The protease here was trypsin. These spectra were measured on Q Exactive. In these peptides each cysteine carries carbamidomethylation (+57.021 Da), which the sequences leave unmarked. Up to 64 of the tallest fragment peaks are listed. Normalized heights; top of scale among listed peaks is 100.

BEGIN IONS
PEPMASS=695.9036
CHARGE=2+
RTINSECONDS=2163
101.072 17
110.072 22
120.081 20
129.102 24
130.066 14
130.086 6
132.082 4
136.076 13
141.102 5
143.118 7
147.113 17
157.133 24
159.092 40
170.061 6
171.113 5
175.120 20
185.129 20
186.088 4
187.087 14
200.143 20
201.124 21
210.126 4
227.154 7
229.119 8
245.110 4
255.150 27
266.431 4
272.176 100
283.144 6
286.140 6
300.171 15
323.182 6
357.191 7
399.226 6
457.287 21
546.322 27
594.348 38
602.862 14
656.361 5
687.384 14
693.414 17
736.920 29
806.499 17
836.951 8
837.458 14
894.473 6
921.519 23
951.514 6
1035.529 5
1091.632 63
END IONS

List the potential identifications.
WIGLDLVHGKPR (prob. 0.99)

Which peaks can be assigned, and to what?
110.072 H immonium; 143.118 internal IG-CO; 159.092 W immonium; 171.113 internal IG; 175.120 y1; 201.124 internal LD-CO; 229.119 internal LD; 255.150 y2-NH3; 272.176 y2; 286.140 internal GLD; 300.171 b2; 323.182 internal HGK; 357.191 b3; 399.226 internal IGLD; 457.287 y4; 546.322 y10^2+; 594.348 y5; 602.862 y11^2+; 687.384 prec-NH3^2+; 693.414 y6; 806.499 y7; 921.519 y8; 1091.632 y10

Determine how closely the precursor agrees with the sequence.
+3.3 ppm, based on a calculated m/z of 695.9013.

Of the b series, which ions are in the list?
b2 and b3.

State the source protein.
T-complex protein 1 subunit alpha (Tcp1, P11983), residues 485 to 496.